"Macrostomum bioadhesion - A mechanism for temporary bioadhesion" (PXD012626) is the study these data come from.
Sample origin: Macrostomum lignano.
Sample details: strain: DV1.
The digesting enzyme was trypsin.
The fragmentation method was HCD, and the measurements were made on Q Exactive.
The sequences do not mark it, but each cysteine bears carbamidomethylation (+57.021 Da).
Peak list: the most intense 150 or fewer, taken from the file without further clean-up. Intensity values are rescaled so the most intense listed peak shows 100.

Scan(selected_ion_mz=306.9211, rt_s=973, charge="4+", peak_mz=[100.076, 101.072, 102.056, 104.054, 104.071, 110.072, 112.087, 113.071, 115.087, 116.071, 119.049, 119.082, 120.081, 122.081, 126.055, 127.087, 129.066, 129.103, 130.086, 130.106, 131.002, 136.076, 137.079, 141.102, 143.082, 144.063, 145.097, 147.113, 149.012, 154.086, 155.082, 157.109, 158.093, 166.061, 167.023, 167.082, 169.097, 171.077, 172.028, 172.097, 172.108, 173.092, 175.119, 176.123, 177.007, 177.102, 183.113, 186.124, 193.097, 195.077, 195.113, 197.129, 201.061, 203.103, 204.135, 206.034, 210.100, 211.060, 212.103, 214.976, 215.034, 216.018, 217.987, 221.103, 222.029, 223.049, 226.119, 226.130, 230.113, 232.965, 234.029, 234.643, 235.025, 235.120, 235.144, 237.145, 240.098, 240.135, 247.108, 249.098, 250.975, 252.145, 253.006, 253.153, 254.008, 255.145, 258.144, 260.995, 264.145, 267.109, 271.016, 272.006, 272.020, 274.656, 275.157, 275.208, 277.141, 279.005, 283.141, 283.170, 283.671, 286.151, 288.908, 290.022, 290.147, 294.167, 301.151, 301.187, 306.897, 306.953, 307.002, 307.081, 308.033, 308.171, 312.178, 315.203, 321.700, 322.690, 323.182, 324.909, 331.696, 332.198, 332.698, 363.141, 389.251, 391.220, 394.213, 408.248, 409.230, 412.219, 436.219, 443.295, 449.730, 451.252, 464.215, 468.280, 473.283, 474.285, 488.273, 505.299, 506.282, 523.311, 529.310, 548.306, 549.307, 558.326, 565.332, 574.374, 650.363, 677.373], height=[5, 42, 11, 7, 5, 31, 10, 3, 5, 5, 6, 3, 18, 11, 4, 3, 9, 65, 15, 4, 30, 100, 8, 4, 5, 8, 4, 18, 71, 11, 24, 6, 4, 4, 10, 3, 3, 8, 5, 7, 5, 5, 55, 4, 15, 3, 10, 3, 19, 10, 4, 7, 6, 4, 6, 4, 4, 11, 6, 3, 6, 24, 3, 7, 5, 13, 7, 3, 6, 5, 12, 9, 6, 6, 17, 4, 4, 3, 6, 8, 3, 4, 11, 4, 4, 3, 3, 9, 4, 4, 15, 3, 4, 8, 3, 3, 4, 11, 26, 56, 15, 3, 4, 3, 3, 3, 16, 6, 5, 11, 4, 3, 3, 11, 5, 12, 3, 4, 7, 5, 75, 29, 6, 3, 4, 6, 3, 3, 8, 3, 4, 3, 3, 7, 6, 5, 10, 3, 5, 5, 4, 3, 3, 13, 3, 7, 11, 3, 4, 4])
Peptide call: ATQYVPPHRR
Certainty: 0.99
Theoretical neutral mass: 1223.6523 Da
Mass error: +2.4 ppm
Backbone bonds with an ion: 7 of 9
Neutral mass: 1223.655 Da
Stretches of unproven order: A1-T2, H8-R9
Peaks accounted for:
136.076,Imm-Y
331.696,y5++
283.170,y4++
175.119,y1
101.072,Imm-Q
110.072,Imm-H
332.198,y5++ isotope
283.141,b3-H2O
155.082,b2-H2O
301.151,b3
283.671,y4++ isotope
548.306,y4-NH3
565.332,y4
112.087,Imm-R-NH3
234.643,y3++
274.656,y4-NH3++
137.079,Imm-Y isotope
451.252,y3-NH3
323.182,y5-NH3++
157.109,y1-H2O
391.220,internal PHR
332.698,y5++ 2nd isotope
464.215,b4
468.280,y3
173.092,b2
488.273,internal PPHR
436.219,a4
176.123,y1 isotope
158.093,y1-NH3
145.097,a2
549.307,y4-NH3 isotope
226.130,y3-NH3++
275.157,y4-NH3++ isotope